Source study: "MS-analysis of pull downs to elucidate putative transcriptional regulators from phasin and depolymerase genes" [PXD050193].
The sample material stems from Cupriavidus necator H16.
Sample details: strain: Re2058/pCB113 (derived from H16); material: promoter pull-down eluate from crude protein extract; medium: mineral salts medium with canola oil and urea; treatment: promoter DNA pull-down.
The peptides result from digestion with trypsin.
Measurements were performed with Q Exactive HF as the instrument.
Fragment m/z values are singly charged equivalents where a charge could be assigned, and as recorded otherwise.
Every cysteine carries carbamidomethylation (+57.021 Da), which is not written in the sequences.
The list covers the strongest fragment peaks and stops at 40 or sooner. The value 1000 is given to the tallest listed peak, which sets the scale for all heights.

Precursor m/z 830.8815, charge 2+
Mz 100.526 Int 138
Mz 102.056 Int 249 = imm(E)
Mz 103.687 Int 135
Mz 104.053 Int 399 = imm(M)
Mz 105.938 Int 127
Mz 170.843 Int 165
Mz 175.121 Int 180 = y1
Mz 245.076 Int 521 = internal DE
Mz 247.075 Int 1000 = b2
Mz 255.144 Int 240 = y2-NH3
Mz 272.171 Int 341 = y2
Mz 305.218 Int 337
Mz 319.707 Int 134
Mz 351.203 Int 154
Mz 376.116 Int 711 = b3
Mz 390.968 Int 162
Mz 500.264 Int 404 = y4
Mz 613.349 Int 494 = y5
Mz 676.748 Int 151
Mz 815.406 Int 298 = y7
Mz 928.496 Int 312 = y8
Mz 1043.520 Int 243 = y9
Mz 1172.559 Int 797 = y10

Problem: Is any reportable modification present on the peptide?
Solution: The answer is no.

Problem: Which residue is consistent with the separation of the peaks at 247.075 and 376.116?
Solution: The separation is 129.041, consistent with glutamate (E) at residue mass 129.043.

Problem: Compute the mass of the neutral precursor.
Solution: The value is 1659.748 Da, the product of (m/z − 1.00728) and 2.

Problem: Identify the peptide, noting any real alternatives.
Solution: MDEIEDLSDLPMPR
Confidence in the match: high, 99%

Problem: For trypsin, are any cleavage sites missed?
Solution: No site was missed.

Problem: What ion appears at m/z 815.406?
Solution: The peak at m/z 815.406 is the ion y7, which here means the last 7 residues (SDLPMPR), charge 1+.